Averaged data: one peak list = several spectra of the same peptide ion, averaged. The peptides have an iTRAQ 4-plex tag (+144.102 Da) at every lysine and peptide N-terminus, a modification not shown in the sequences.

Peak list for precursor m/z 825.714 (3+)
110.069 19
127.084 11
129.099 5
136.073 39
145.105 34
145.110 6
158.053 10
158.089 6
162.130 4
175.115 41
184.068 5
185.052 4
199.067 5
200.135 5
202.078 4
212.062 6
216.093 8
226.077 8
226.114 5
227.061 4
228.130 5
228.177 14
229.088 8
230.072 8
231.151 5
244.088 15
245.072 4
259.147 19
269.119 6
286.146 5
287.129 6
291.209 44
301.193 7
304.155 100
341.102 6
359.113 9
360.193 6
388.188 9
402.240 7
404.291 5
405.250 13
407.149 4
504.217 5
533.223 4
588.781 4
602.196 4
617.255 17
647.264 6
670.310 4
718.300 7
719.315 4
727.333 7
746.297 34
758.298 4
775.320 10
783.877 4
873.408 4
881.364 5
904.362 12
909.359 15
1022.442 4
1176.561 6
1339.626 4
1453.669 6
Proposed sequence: NEDNEYINYKEQNNDER (99%)
Theoretical neutral mass: 2474.1190 Da; Intensity explained: 74%; Residues the ladder does not order: D3-N4, N14-D15
Annotated peaks:
110.069 19 [n/a]
127.084 11 [n/a]
129.099 5 [n/a]
136.073 39 [immonium Y]
145.105 34 [tag ion]
145.110 6 [n/a]
158.053 10 [n/a]
158.089 6 [y1-NH3]
162.130 4 [n/a]
175.115 41 [y1]
184.068 5 [n/a]
185.052 4 [n/a]
199.067 5 [n/a]
200.135 5 [int(IN-CO)]
202.078 4 [int(DN-CO)]
212.062 6 [n/a]
216.093 8 [int(NE-CO)]
226.077 8 [int(NE-H2O)]
226.114 5 [n/a]
227.061 4 [int(ED-H2O)]
228.130 5 [int(IN)]
228.177 14 [n/a]
229.088 8 [int(NN)]
230.072 8 [int(DN)]
231.151 5 [a1]
244.088 15 [int(NE)]
245.072 4 [int(ED)]
259.147 19 [b1]
269.119 6 [n/a]
286.146 5 [y2-H2O]
287.129 6 [y2-NH3]
291.209 44 [n/a]
301.193 7 [n/a]
304.155 100 [y2]
341.102 6 [int(EDN-H2O)]
359.113 9 [int(EDN)]
360.193 6 [a2]
388.188 9 [b2]
402.240 7 [int(KE)]
404.291 5 [n/a]
405.250 13 [n/a]
407.149 4 [int(NEY)]
504.217 5 [n/a]
533.223 4 [y4]
588.781 4 [y8(2+)]
602.196 4 [n/a]
617.255 17 [b4]
647.264 6 [y5]
670.310 4 [y9(2+)]
718.300 7 [a5]
719.315 4 [a5 isotope]
727.333 7 [y10(2+)]
746.297 34 [b5]
758.298 4 [y6-NH3]
775.320 10 [y6]
783.877 4 [y11(2+)]
873.408 4 [n/a]
881.364 5 [a6]
904.362 12 [y7]
909.359 15 [b6]
1022.442 4 [b7]
1176.561 6 [y8]
1339.626 4 [y9]
1453.669 6 [y10]

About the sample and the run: The sample under study is from Plasmodium falciparum. Fragmentation type: HCD.